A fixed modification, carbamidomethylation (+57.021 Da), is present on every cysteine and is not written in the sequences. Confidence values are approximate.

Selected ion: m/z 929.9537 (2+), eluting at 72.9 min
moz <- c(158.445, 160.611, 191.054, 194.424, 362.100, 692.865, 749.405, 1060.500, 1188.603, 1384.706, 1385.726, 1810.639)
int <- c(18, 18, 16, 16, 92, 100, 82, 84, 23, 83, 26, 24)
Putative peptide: DMDIPVKHDEIYVER
Estimated probability: 90%
Mods: none
Elemental formula: C81H127N21O27S
Calculated mass: 1857.8931 Da
Precursor mass error: -0.1 ppm
Share of listed intensity explained: 80%
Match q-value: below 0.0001
Species: Bacillus atrophaeus
Residues whose order the peaks leave open: D1-D3, P5-V6, H8-R15
What each peak is: 362.100 -> b3; 692.865 -> y11^2; 749.405 -> y12^2; 1060.500 -> y8; 1188.603 -> y9; 1384.706 -> y11

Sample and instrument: Source species: Bacillus atrophaeus ATCC 9372. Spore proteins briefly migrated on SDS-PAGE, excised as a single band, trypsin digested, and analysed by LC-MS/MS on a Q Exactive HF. Experimental condition: strain: ATCC 9372; material: spores; extract: SDS-PAGE single band, trypsin digest. Proteins were digested with trypsin. Data acquired on Q Exactive HF.